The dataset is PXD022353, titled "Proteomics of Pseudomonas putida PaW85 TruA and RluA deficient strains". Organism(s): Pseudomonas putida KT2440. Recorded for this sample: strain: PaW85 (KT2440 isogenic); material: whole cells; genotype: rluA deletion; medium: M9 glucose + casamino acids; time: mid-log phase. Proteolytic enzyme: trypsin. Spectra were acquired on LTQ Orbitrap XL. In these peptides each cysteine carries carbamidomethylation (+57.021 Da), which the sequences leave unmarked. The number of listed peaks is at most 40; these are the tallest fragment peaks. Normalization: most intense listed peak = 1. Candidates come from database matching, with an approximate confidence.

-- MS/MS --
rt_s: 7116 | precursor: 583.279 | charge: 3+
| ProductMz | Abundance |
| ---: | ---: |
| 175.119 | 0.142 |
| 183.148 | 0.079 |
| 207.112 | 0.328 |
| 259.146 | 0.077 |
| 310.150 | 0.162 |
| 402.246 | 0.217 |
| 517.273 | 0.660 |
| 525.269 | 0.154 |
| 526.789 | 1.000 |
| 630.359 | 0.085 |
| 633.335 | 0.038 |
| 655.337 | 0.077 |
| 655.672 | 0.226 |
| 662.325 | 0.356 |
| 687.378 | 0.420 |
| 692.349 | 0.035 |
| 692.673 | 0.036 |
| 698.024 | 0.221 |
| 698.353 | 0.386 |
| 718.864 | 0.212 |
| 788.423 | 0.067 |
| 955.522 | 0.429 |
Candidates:
1) SLHEDFSGSTGIDLNR: 90%
Chemical formula: C73H114N22O28
Monoisotopic mass: 1746.8173 Da
Explained intensity: 29%
Bond coverage: 6 of 15
From protein: Aspartyl/glutamyl-tRNA(Asn/Gln) amidotransferase subunit B (gatB, Q88PC0)
Location: 131-146
Taxon: Pseudomonas putida
Observed mass: 1746.815 Da
Order not shown by the fragments: S1-S9, L14-N15
Peak identities:
* 175.119 = y_1
* 402.246 = y_3
* 517.273 = y_4
* 630.359 = y_5
* 687.378 = y_6
* 788.423 = y_7